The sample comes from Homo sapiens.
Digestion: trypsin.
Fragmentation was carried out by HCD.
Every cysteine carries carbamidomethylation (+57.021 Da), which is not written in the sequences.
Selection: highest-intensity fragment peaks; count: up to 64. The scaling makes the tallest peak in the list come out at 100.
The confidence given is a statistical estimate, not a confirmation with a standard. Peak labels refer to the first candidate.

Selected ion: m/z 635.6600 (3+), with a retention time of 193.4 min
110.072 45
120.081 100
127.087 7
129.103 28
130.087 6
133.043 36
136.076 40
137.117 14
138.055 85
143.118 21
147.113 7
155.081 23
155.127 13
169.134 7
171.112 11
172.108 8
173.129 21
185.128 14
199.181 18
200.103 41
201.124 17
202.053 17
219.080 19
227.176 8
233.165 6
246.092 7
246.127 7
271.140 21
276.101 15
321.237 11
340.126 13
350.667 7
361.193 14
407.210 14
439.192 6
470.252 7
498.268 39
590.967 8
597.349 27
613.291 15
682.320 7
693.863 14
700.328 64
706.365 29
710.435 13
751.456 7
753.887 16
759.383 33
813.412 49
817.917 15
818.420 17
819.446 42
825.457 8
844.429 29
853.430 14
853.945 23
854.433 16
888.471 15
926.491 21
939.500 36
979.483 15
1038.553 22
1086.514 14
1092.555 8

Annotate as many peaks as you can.
147.11: y1 +K, 498.27: y4 +HVD, 613.29: y5 +D, 700.33: y6 +S, 350.67: y6++, 813.41: y7 +L, 407.21: y7++, 926.49: y8 +L, 1086.51: y9 +C, 753.89: y13++, 817.92: y15++ +GA, 853.43: y16++ +A, 200.10: b2 +[Carbamyl]-GV, 271.14: b3 +A, 706.37: b8, 819.45: b9 +L, 979.48: b10 +C, 1092.56: b11 +L, 129.10: y1-H2O, 130.09: y1-NH3, 682.32: y6-H2O, 844.43: y16-H2O++, 172.11: a2, 340.13: int SDH, 439.19: int SDHV, 110.07: immonium H, 133.04: immonium C(cam), 818.42: y15++ M+1

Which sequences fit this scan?
[Carbamyl]-GVAGAHGLLCLLSDHVDK
Probability correct: 99%
Other possibilities: none

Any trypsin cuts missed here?
It has none.

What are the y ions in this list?
y1, y4, y5, y6, y7, y8, y9, y13, y15 and y16.